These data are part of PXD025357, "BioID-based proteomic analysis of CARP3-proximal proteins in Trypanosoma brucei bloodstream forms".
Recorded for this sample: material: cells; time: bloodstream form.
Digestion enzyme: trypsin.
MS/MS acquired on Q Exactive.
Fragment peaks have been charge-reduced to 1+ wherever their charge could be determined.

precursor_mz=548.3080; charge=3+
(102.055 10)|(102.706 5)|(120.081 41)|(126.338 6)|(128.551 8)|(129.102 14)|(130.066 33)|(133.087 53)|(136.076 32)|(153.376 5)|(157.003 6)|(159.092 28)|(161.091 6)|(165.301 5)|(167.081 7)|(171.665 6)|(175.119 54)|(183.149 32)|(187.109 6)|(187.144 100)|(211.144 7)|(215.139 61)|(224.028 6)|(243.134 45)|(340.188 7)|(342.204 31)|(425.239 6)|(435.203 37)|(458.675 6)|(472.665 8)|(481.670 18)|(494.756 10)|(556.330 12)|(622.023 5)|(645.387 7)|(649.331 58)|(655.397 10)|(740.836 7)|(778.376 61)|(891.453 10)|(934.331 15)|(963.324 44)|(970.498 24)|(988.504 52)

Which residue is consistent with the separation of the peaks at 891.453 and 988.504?
The gap comes to 97.051. The residue that fits is proline (P), residue mass 97.053.

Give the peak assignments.
E immonium	102.055
y1	175.119
PL-28 internal	183.149
a2	187.144
PL internal	211.144
b2	215.139
LE internal	243.134
EVVP internal	425.239
y3	435.203
y8^2	494.756
b5	556.330
y5	649.331
b6	655.397
y6	778.376
y7	891.453
y8-18	970.498
y8	988.504

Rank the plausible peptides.
TLLEVVPLETLMER [near certain]

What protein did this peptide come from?
NAD-specific glutamate dehydrogenase (Tb09.160.4310, Q38EX6), residues 933 to 946.

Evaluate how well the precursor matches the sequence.
Against the calculated m/z of 548.3077, the error is +0.6 ppm.

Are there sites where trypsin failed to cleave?
None were missed.

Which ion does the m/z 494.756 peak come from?
m/z 494.756 is labelled y8^2, which refers to the last 8 residues (PLETLMER), charge 2+.